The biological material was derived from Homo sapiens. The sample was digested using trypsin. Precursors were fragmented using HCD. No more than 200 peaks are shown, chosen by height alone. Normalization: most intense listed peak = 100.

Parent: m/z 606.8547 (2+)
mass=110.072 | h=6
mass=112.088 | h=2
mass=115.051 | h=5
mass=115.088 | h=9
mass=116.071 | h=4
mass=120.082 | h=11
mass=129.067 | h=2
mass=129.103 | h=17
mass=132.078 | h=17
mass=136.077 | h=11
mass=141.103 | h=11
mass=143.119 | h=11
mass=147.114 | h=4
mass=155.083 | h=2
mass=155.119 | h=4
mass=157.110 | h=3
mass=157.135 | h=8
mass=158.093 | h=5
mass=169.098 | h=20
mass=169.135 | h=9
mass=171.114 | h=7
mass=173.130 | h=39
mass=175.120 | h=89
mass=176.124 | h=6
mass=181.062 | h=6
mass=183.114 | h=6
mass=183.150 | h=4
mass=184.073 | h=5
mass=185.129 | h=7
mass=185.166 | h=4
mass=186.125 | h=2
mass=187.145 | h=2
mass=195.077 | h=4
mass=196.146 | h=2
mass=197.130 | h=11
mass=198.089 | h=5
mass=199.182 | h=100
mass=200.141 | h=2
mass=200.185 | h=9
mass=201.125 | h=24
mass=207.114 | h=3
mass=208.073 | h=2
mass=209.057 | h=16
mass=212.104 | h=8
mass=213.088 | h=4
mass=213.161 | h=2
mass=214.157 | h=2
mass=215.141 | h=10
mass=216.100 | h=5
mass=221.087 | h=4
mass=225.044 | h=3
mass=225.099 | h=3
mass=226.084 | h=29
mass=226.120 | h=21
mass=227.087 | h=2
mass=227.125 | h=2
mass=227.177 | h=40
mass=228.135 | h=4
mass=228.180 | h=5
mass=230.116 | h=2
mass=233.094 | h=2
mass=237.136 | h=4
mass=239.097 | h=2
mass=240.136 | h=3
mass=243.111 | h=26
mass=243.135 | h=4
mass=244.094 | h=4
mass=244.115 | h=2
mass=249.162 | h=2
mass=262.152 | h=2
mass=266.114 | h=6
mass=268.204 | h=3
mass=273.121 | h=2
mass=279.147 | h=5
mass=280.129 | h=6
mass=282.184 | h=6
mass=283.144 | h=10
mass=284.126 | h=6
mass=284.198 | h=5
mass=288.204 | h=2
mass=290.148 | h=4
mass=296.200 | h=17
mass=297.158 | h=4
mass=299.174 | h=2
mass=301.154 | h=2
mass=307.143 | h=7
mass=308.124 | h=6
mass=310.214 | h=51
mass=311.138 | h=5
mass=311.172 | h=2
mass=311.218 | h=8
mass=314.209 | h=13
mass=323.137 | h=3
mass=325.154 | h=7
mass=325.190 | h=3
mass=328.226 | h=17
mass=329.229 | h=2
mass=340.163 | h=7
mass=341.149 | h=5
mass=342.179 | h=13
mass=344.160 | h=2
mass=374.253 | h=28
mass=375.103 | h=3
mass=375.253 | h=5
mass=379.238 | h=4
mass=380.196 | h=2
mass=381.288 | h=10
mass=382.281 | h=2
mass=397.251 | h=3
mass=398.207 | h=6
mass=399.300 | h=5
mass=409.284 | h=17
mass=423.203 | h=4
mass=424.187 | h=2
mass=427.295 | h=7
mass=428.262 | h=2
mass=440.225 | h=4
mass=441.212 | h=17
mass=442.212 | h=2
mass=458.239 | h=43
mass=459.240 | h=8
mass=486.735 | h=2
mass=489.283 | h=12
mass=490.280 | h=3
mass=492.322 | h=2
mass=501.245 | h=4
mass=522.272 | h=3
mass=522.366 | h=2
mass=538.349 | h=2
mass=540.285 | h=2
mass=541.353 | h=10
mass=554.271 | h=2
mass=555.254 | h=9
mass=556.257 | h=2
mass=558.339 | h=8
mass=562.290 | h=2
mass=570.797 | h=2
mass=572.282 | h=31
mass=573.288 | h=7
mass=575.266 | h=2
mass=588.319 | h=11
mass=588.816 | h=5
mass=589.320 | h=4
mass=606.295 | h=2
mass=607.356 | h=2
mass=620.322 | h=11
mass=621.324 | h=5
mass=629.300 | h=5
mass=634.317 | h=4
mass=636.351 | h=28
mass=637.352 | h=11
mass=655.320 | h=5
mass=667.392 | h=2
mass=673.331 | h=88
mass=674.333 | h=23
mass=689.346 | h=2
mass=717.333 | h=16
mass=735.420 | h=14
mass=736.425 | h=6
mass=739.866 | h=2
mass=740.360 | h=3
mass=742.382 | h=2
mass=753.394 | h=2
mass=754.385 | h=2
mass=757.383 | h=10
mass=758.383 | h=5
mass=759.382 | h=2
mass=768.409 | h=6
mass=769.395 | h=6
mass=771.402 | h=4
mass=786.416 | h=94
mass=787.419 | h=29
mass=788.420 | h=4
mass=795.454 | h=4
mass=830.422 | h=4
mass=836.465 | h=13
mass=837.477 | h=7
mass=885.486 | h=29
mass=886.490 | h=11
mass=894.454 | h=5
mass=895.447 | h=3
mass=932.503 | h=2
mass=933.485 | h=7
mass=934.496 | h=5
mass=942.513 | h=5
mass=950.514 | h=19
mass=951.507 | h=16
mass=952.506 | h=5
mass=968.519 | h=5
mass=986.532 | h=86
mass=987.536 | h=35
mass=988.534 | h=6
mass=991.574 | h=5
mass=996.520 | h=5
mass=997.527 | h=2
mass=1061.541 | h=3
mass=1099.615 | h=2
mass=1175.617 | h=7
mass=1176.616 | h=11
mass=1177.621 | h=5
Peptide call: IITVLTNPADR
Estimated confidence: 99%
Chemical formula: C53H93N15O17 | Mass error: +6.1 ppm | Bond coverage: 9 of 10 | Protein: Bifunctional heparan sulfate N-deacetylase/N-sulfotransferase 2 (NDST2, P52849) | Protein positions: 698-708 | Observed mass: 1211.695 Da
Fragment ions:
175.120 y1+
290.148 y2+
458.239 y4+
572.282 y5+
673.331 y6+
786.416 y7+
885.486 y8+
986.532 y9+
1099.615 y10+
227.177 b2+
328.226 b3+
427.295 b4+
157.110 y1-H2O+
158.093 y1-NH3+
273.121 y2-NH3+
344.160 y3-NH3+
440.225 y4-H2O+
441.212 y4-NH3+
554.271 y5-H2O+
555.254 y5-NH3+
655.320 y6-H2O+
768.409 y7-H2O+
769.395 y7-NH3+
968.519 y9-H2O+
310.214 b3-H2O+
409.284 b4-H2O+
522.366 b5-H2O+
199.182 a2+
399.300 a4+
141.103 internal PA-CO
169.098 internal PA
173.130 internal TV-CO
183.114 internal TV-H2O
185.166 internal VL-CO
187.145 internal IT-CO
197.130 internal IT-H2O
198.089 internal TN-H2O
201.125 internal TV
212.104 internal NP
213.161 internal VL
215.141 internal IT
216.100 internal TN
283.144 internal NPA
284.126 internal PAD
296.200 internal ITV-H2O
314.209 internal ITV
112.088 imm(R-NH3)
176.124 y1+ isotope
200.185 a2+ isotope
228.180 b2+ isotope
311.218 b3-H2O+ isotope
329.229 b3+ isotope
442.212 y4-NH3+ isotope
459.240 y4+ isotope
556.257 y5-NH3+ isotope
573.288 y5+ isotope
674.333 y6+ isotope
787.419 y7+ isotope
788.420 y7+ 2nd isotope
886.490 y8+ isotope
987.536 y9+ isotope
988.534 y9+ 2nd isotope